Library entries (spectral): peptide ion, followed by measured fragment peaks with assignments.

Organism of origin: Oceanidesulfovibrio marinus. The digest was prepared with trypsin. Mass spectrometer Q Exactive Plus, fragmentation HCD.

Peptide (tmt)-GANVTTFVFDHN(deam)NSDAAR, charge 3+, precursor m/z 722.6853
110.071: 28 = Imm-H
120.081: 34 = Imm-F
136.075: 7
158.092: 5 = y1-NH3
175.119: 32 = y1
212.103: 11
220.383: 7
230.170: 32 = tag ion
248.180: 23
263.105: 7
317.191: 11 = y3
318.122: 10
343.253: 6
344.213: 4
359.171: 6
369.210: 9
376.275: 16
378.216: 11
410.257: 7
428.213: 12
443.194: 9 = y8 2+
451.750: 6
470.737: 4
537.266: 5
564.356: 5
571.339: 5 = b4
591.322: 8
630.318: 6
633.294: 15 = y6
636.827: 6
658.317: 6
658.435: 6
668.865: 100
672.386: 6 = b5
676.848: 9
677.354: 11
679.382: 5
690.364: 76
690.875: 49
692.327: 4
712.348: 7
713.359: 17
714.348: 11
716.681: 7 = precursor-H2O 3+
748.322: 16 = y7
755.424: 9 = b6-H2O
767.885: 5
773.434: 9 = b6
827.387: 6
885.380: 10 = y8
913.494: 5
920.503: 9 = b7
925.455: 4
926.461: 7
940.470: 5
1000.403: 4 = y9
1011.509: 8
1019.573: 4 = b8
1110.578: 5
1147.474: 7 = y10
1281.666: 5 = b10
1286.599: 5
1287.593: 9
1288.595: 10
Conf.: 0.98

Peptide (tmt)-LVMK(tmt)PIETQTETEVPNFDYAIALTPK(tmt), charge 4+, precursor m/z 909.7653
101.115: 3
114.395: 3
120.081: 7 = Imm-F
136.076: 22 = Imm-Y
175.119: 3
185.128: 3 = int. AI
212.103: 15 = int. PN
215.139: 3 = int. LT
230.170: 14 = tag ion
235.107: 3 = int. YA
248.181: 5
263.139: 5
286.175: 3 = int. ALT
316.132: 3
331.176: 3
343.253: 3 = b1
359.170: 8 = int. PNF
376.275: 30 = y1
442.321: 3 = b2
447.312: 8
457.171: 3
472.324: 3
473.328: 100 = y2
474.197: 48 = int. PNFD
490.318: 3
530.349: 4
556.364: 5 = y3-H2O
574.375: 37 = y3
589.386: 3
609.265: 6
610.374: 4
637.260: 8 = int. PNFDY
669.448: 4 = y4-H2O
687.459: 23 = y4
691.270: 3
697.407: 6
708.297: 10 = int. PNFDYA
718.432: 11
740.484: 4 = y5-H2O
749.955: 5 = b9 2+
758.496: 19 = y5
782.532: 3
783.535: 4
806.113: 7
825.469: 6
865.001: 10 = b11 2+
871.577: 5 = y6
889.140: 5
906.524: 3 = b12-H2O 2+
915.531: 8 = b12 2+
966.049: 4
971.039: 7 = b13-H2O 2+
971.545: 9 = b13-H2O 2+ 13C
980.047: 41 = b13 2+
1015.580: 3
1020.576: 5 = b14-H2O 2+
1029.084: 6
1029.581: 97 = b14 2+
1035.565: 4
1036.570: 5
1052.585: 3
1118.594: 7
1266.176: 4 = b18 2+
1266.682: 8 = b18 2+ 13C
Conf.: 0.99